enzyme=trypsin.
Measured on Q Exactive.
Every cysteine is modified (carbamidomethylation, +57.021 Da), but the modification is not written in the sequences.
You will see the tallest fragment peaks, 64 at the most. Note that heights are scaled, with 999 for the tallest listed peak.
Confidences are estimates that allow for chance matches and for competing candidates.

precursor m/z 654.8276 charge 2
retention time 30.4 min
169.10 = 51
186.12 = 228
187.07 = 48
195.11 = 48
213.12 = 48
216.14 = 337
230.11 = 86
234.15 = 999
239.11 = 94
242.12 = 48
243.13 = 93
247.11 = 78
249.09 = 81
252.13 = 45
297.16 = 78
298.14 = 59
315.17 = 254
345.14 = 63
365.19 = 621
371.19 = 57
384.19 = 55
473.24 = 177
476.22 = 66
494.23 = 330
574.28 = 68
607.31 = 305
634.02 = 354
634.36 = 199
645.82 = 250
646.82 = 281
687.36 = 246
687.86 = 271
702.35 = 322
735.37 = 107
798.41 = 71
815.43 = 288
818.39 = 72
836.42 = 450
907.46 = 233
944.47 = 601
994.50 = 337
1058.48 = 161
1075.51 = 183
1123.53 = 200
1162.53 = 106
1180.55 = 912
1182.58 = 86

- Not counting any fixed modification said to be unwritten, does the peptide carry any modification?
  No modifications to list.

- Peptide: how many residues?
  12 residues long.

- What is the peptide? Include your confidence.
  KGESQTAMELSK 99%

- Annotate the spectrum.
  y2 (234.15) | y11 (1180.55) | y9 (994.50) | y2-H2O (216.14) | b7 (702.35) | y5 (607.31) | b3 (315.17) | precursor-H2O(2+) (645.82) | y8 (907.46) | b2 (186.12) | y10 (1123.53) | b10 (1075.51) | b10-NH3 (1058.48) | b11 (1162.53) | internal-EL (243.13) | internal-QT (230.11) | b3-H2O (297.16) | internal-ESQ (345.14) | b3-NH3 (298.14) | b4-H2O (384.19) | b2-NH3 (169.10) | internal-GE (187.07)

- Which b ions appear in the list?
  b2, b3, b7, b10 and b11.

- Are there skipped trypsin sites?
  1 in total, after K1.

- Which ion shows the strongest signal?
  Peak at m/z 234.15, assigned y2: the last 2 residues (SK), charge 1+.

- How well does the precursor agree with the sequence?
  Referenced to the computed m/z of 654.8268, the error is +1.2 ppm.